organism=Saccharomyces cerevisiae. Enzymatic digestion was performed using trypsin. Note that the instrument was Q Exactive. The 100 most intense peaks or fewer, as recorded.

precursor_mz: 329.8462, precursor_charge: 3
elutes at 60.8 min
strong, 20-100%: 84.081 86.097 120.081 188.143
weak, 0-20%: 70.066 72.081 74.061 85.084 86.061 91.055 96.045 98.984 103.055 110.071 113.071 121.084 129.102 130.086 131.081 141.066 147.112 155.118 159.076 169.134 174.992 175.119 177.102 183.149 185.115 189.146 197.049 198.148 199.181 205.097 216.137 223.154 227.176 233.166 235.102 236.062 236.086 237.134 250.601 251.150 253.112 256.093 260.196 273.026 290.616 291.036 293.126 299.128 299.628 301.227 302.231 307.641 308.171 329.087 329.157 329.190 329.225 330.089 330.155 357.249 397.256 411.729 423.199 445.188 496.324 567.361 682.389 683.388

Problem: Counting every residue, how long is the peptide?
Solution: 9 residues.

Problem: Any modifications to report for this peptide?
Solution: Negative.

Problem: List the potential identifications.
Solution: FGTDAVHLK, confident

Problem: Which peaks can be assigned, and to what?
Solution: 72.081 -> imm V | 74.061 -> y1++ | 84.081 -> imm K-NH3 | 85.084 -> imm K-NH3 isotope | 86.097 -> imm L/I | 110.071 -> imm H | 120.081 -> imm F | 121.084 -> imm F isotope | 129.102 -> y1-H2O+ | 130.086 -> y1-NH3+ | 147.112 -> y1+ | 177.102 -> a2+ | 205.097 -> b2+ | 260.196 -> y2+ | 308.171 -> int AVH | 397.256 -> y3+ | 411.729 -> y8-H2O++ | 423.199 -> int DAVH | 496.324 -> y4+ | 567.361 -> y5+ | 682.389 -> y6+ | 683.388 -> y6+ isotope

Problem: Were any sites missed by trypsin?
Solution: It has none.

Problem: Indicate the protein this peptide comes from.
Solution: Protein-lysine N-methyltransferase EFM1 (EFM1, P38732), residues 92 to 100.

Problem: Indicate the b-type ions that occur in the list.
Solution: b2.

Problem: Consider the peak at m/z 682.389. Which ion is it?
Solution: Ion y6+ is the peak at m/z 682.389: the last 6 residues (DAVHLK), charge 1+.